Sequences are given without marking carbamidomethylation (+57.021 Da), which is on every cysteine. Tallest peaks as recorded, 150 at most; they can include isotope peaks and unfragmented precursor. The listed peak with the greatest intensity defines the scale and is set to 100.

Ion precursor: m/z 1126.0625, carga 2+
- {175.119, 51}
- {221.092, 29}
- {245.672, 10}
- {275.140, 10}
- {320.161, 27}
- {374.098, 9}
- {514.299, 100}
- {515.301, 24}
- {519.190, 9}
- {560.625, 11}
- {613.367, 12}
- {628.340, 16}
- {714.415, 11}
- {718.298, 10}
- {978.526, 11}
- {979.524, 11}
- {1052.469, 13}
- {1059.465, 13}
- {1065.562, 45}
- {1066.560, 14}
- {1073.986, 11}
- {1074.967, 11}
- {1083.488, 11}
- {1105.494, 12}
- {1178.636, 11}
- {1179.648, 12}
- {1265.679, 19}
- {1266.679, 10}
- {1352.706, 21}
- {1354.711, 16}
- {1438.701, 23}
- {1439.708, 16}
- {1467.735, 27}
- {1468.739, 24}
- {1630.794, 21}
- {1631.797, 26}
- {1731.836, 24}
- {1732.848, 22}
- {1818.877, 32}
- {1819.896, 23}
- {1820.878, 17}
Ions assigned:
175.119 y1 +R
514.299 y4 +PLE
613.367 y5 +V
714.415 y6 +T
978.526 y8 +TY
1065.562 y9 +S
1178.636 y10 +L
1265.679 y11 +S
1352.706 y12 +S
1467.735 y13 +D
1630.794 y14 +Y
1731.836 y15 +T
1818.877 y16 +S
221.092 b2 +YG
320.161 b3 +V
515.301 y4 M+1
979.524 y8 M+1
1066.560 y9 M+1
1179.648 y10 M+1
1266.679 y11 M+1
1468.739 y13 M+1
1631.797 y14 M+1
1732.848 y15 M+1
Suggested sequence: YGVLSTYDSSLSTYTVPLER
Reliability: very strong, 99%
Other contenders: nothing close
Mods: none; Formula: C101H155N23O35; Intensity explained: 71%; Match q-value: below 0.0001; Protein: Sm domain-containing protein (atxn2, A0A8C4NTG9); Species: Dicentrarchus labrax

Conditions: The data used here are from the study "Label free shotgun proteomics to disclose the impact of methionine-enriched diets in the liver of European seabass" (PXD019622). The sample was prepared from Dicentrarchus labrax. Recorded for this sample: material: liver; time: 85 days of feeding. Enzyme: trypsin. Run on Q Exactive.